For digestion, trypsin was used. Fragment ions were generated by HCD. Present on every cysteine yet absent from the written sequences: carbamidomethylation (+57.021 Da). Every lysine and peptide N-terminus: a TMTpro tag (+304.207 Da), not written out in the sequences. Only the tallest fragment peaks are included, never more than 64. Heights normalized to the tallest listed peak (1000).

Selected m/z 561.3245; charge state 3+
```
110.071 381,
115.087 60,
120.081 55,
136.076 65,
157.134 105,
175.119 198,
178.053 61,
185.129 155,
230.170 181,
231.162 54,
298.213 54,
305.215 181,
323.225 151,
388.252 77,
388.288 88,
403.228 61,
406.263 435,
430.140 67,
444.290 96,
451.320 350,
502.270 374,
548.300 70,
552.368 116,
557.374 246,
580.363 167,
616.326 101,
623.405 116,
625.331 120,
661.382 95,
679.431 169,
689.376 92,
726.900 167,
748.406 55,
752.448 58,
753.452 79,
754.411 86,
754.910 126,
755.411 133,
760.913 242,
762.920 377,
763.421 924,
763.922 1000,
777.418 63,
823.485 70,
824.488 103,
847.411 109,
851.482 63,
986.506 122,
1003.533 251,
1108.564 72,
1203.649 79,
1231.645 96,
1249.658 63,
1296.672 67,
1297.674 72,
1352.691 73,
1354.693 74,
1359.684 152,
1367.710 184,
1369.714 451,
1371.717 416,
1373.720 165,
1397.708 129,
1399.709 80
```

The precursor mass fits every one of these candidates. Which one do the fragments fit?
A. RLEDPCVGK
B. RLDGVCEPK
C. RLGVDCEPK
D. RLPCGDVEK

Pick D, RLPCGDVEK. Match counts for b and y ions: 5 for A, 5 for B, 5 for C and 10 for D.

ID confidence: very strong
Fragment ions: y(1) = 451.320, y(2) = 580.363, y(3) = 679.431, y(5) = 851.482, y(7) = 1108.564, b(1)²⁺ = 231.162, b(6) = 1003.533, b(6)²⁺ = 502.270, b(8) = 1231.645, b(8)²⁺ = 616.326, b(2)-NH3 = 557.374, b(6)-NH3 = 986.506, a(8) = 1203.649, int(PCGD) = 430.140, whole tag = 305.215